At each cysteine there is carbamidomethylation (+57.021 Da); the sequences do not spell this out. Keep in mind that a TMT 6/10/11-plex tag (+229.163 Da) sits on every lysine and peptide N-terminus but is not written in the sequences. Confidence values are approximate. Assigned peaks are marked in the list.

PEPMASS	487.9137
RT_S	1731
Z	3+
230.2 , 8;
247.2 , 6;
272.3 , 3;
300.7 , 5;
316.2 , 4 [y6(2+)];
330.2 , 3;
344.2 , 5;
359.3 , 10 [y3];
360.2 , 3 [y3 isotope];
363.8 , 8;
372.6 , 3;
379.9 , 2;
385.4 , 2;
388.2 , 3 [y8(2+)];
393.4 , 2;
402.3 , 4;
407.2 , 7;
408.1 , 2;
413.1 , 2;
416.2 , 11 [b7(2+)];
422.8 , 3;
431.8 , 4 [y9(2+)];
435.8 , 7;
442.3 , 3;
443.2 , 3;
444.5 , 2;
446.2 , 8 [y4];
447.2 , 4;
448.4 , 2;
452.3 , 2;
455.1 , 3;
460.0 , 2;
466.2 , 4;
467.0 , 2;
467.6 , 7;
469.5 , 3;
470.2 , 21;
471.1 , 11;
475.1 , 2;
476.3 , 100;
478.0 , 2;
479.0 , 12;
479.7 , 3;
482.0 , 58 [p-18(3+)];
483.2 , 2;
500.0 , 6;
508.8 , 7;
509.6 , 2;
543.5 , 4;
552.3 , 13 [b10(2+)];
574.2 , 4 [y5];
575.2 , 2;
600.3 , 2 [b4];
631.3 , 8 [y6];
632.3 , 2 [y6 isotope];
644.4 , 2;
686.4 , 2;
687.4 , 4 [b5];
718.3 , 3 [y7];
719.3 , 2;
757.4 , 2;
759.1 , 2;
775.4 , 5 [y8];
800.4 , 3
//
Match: GQQGSGSGQSPSR
Confidence in the match: 0.99
Elemental formula: C54[13C]4H97N20[15N]O23
Theoretical neutral mass: 1460.7171 Da
Explained intensity: 33%
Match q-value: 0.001
Source protein: Hornerin (HRNR, Q86YZ3)
Taxon: Homo sapiens
Specificity: one end was not made by the enzyme
Order not shown by the fragments: G1-G4, P11-R13

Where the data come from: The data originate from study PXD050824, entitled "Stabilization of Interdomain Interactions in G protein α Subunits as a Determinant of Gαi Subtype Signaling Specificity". Sampled organism(s): Homo sapiens. Digested with trypsin. For these measurements the instrument was Orbitrap Fusion and fragmentation was done by CID. Low-resolution MS/MS; allow 0.5 m/z on fragment masses.